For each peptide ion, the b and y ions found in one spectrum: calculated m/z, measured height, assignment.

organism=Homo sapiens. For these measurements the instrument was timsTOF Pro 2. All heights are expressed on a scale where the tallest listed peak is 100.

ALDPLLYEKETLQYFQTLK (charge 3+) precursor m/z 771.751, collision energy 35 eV
• 300.155 (36) b3
• 361.245 (46) y3
• 397.208 (55) b4
• 489.303 (50) y4
• 510.292 (55) b5
• 623.376 (38) b6
• 635.838 (63) y10++
• 636.372 (35) y5
• 699.885 (68) y11++
• 757.909 (17) b13++
• 764.406 (73) y12++
• 786.440 (26) b7
• 799.435 (46) y6
• 845.938 (69) y13++
• 902.480 (36) y14++
• 927.493 (22) y7
• 959.022 (43) y15++
• 1007.548 (55) y16++
• 1027.528 (85) b17++
• 1040.578 (39) y8
• 1043.577 (20) b9
• 1065.062 (100) y17++
• 1141.625 (26) y9
• 1172.620 (27) b10
• 1270.668 (18) y10
• 1386.751 (34) b12
• 1398.763 (11) y11

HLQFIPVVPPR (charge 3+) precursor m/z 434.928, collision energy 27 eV
• 468.293 (85) y4
• 526.277 (81) b4
• 567.361 (40) y5
• 639.361 (77) b5
• 664.414 (100) y6

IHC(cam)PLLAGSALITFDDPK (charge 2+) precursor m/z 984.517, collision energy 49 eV
• 244.166 (52) y2
• 251.150 (99) b2
• 411.181 (100) b3
• 621.318 (53) b5
• 722.336 (83) y6
• 734.402 (99) b6
• 805.439 (10) b7
• 1019.541 (42) y9
• 1106.573 (47) y10
• 1163.594 (44) y11
• 1234.631 (63) y12
• 1246.698 (51) b12
• 1557.852 (20) y15

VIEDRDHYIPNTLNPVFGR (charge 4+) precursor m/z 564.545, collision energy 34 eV
• 379.209 (57) y3
• 478.277 (50) y4
• 514.743 (43) b8++
• 571.285 (54) b9++
• 575.330 (100) y5
• 613.330 (16) b5
• 614.346 (92) y11++
• 676.833 (44) b11++
• 689.373 (43) y6
• 727.357 (31) b12++
• 728.357 (18) b6
• 865.416 (45) b7
• 1017.548 (17) y9
• 1028.480 (8) b8
• 1141.564 (26) b9
• 1352.659 (16) b11

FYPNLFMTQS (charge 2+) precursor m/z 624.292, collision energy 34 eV
• 335.156 (56) y3
• 466.197 (80) y4
• 613.265 (57) y5
• 635.319 (45) b5
• 782.387 (100) b6
• 913.428 (53) b7
• 937.445 (53) y8

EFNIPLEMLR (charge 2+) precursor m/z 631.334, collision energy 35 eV
• 277.118 (82) b2
• 391.161 (58) b3
• 504.245 (65) b4
• 661.370 (42) y5
• 758.423 (100) y6
• 871.507 (63) y7
• 985.550 (49) y8

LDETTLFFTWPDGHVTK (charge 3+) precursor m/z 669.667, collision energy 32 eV
• 229.118 (31) b2
• 248.160 (44) y2
• 358.161 (35) b3
• 377.198 (39) y7++
• 459.209 (15) b4
• 470.238 (26) y8++
• 484.288 (21) y4
• 541.309 (49) y5
• 560.256 (16) b5
• 594.296 (24) y10++
• 656.336 (21) y6
• 667.830 (27) y11++
• 673.340 (29) b6
• 724.372 (30) y12++
• 753.389 (100) y7
• 774.896 (23) y13++
• 820.409 (22) b7
• 825.420 (30) y14++
• 880.420 (17) b15++
• 889.941 (35) y15++
• 939.468 (23) y8
• 947.455 (31) y16++
• 967.477 (23) b8
• 1040.516 (23) y9
• 1068.525 (16) b9
• 1187.584 (40) y10
• 1334.653 (14) y11
• 1447.737 (7) y12

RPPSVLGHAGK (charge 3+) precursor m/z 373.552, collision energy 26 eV
• 275.171 (22) y3
• 291.672 (100) y6++
• 351.214 (62) b3
• 412.230 (65) y4
• 438.246 (35) b4
• 469.252 (63) y5
• 537.314 (42) b5
• 582.336 (27) y6
• 650.398 (59) b6
• 681.404 (36) y7
• 707.420 (13) b7
• 768.436 (38) y8

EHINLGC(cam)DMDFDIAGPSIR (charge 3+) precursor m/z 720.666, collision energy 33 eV
• 267.109 (4) b2
• 288.203 (4) y2
• 300.677 (3) y6++
• 304.164 (4) b5++
• 332.674 (5) b6++
• 357.219 (5) y7++
• 375.235 (3) y3
• 380.193 (2) b3
• 412.690 (4) b7++
• 470.203 (17) b8++
• 472.288 (14) y4
• 488.267 (4) y9++
• 494.236 (8) b4
• 529.309 (86) y5
• 535.723 (5) b9++
• 545.780 (3) y10++
• 593.237 (14) b10++
• 600.346 (100) y6
• 607.320 (20) b5
• 611.300 (3) y11++
• 664.341 (4) b6
• 666.771 (7) b11++
• 713.430 (16) y7
• 724.284 (18) b12++
• 777.340 (3) y14++
• 780.827 (3) b13++
• 816.345 (4) b14++
• 824.372 (12) b7
• 828.457 (17) y8
• 833.882 (3) y15++
• 844.856 (2) b15++
• 893.382 (2) b16++
• 939.399 (24) b8
• 975.526 (15) y9
• 1070.439 (11) b9
• 1090.553 (9) y10
• 1185.466 (8) b10
• 1221.593 (3) y11
• 1332.535 (2) b11
• 1336.620 (2) y12
• 1447.562 (6) b12
• 1560.646 (1) b13
• 1688.704 (1) b15

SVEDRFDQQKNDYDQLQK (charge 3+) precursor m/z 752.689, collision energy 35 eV
• 316.150 (61) b3
• 388.255 (43) y3
• 489.220 (94) b8++
• 516.314 (76) y4
• 576.288 (85) y9++
• 587.278 (46) b5
• 631.341 (97) y5
• 674.318 (56) b11++
• 731.831 (77) b12++
• 734.347 (34) b6
• 761.860 (52) y12++
• 794.404 (35) y6
• 813.363 (86) b13++
• 849.374 (39) b7
• 870.877 (32) b14++
• 909.431 (70) y7
• 913.445 (69) y14++
• 934.906 (100) b15++
• 970.958 (57) y15++
• 977.432 (48) b8
• 991.448 (46) b16++
• 1023.474 (59) y8
• 1035.480 (48) y16++
• 1055.477 (54) b17++
• 1105.491 (46) b9
• 1151.569 (22) y9
• 1233.586 (28) b10
• 1279.628 (14) y10

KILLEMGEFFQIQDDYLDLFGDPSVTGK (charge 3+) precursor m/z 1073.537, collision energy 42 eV
• 242.186 (74) b2
• 305.182 (65) y3
• 355.270 (62) b3
• 404.250 (36) y4
• 468.354 (38) b4
• 491.282 (58) y5
• 588.335 (64) y6
• 597.397 (100) b5
• 624.827 (78) y12++
• 668.852 (60) b11++
• 703.362 (46) y7
• 725.394 (72) b12++
• 728.438 (33) b6
• 760.384 (87) y8
• 785.459 (53) b7
• 789.423 (81) b13++
• 885.415 (60) y16++
• 904.450 (56) b15++
• 907.452 (35) y9
• 914.502 (22) b8
• 985.982 (51) b16++
• 1005.986 (49) y18++
• 1020.536 (16) y10
• 1042.524 (55) b17++
• 1061.570 (42) b9
• 1100.038 (60) b18++
• 1135.563 (53) y11
• 1156.580 (70) b19++
• 1208.638 (32) b10
• 1230.114 (69) b20++
• 1248.647 (15) y12
• 1258.625 (42) b21++
• 1311.607 (62) y23++
• 1316.138 (69) b22++
• 1336.697 (53) b11
• 1408.180 (43) b24++
• 1411.710 (17) y13
• 1432.670 (47) y25++
• 1449.781 (24) b12
• 1457.715 (44) b25++
• 1508.238 (56) b26++
• 1577.840 (26) b13